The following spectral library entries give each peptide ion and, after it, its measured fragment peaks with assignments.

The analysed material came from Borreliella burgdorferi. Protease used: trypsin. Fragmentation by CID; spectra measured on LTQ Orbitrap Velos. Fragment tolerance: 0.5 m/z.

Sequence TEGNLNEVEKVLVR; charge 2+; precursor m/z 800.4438
387.43[1678] y3+
486.41[1196] y4+
487.37[488]
599.81[482]
614.50[1912] y5+
615.47[770] y5+ isotope
656.83[576]
657.57[557]
668.20[469]
677.20[692]
685.67[10000] y12++
686.58[2040]
706.18[419]
723.47[408]
724.52[439]
739.44[467]
740.37[553] b7-H2O+
741.37[598] b7-NH3+
742.63[415]
743.56[2125] y6+
744.53[822] y6+ isotope
750.18[829] y13++
752.32[410]
755.48[484]
756.44[613]
757.34[571]
761.31[579]
764.53[910]
765.49[995]
773.20[952]
774.21[1646]
775.12[537]
777.33[447]
778.64[2367]
779.45[861]
780.12[511]
781.04[820]
782.46[5591]
783.44[5591]
784.60[441]
791.84[5195] p-H2O++
792.59[2551]
842.60[2313] y7+
843.55[1038] y7+ isotope
857.66[422]
858.37[498]
921.94[626]
969.42[396] b9-NH3+
971.61[1633] y8+
972.64[967] y8+ isotope
978.62[728]
1068.57[718] y9-NH3+
1069.58[509] y9-NH3+ isotope
1085.62[3350] y9+
1086.63[2559] y9+ isotope
1087.65[587]
1109.24[591]
1195.60[548] b11-H2O+
1198.75[760] y10+
1199.71[652] y10+ isotope
1213.53[1133] b11+
1214.67[717] b11+ isotope
1369.87[584] y12+
1425.76[683] b13+
Confidence: 99%